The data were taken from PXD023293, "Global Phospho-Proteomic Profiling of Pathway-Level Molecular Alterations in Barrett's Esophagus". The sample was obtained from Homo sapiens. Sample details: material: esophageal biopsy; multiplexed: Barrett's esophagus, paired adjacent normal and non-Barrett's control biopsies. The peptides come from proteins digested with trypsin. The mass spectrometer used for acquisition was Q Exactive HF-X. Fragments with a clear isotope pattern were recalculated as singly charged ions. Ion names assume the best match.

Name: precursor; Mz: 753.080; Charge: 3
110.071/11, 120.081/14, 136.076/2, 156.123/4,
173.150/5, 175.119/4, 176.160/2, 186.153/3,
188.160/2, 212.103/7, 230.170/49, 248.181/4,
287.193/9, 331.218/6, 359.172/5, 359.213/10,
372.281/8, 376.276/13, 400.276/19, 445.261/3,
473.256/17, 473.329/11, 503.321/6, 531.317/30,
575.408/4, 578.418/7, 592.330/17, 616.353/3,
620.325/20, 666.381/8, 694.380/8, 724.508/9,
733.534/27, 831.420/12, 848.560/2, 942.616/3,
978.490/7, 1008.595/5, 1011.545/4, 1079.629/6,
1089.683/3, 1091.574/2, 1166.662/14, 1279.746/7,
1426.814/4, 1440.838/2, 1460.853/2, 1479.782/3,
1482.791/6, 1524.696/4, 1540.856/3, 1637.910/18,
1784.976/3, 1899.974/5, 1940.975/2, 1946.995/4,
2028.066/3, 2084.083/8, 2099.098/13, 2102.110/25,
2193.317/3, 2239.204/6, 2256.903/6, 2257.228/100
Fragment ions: 120.08 [imm. F] | 230.17 [cleaved tag] | 331.22 [a1] | 359.17 [int NFP] | 359.21 [b1] | 376.28 [y1] | 445.26 [a2] | 473.26 [b2] | 531.32 [y5-H2O++] | 592.33 [a3] | 620.33 [b3] | 733.53 [y2] | 831.42 [b5] | 848.56 [y3] | 978.49 [b6] | 1008.60 [y4] | 1079.63 [y5] | 1091.57 [b7] | 1166.66 [y6] | 1279.75 [y7] | 1426.81 [y8] | 1524.70 [b11] | 1540.86 [y9] | 1637.91 [y10] | 1784.98 [y11] | 2257.23 [precursor]
Plausible peptides: {"(tmt)-ENFPNFLSAC(cam)DK(tmt)K(tmt)": "99%"}
Intensity explained: 63%
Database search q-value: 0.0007
Precursor neutral mass: 2256.218 Da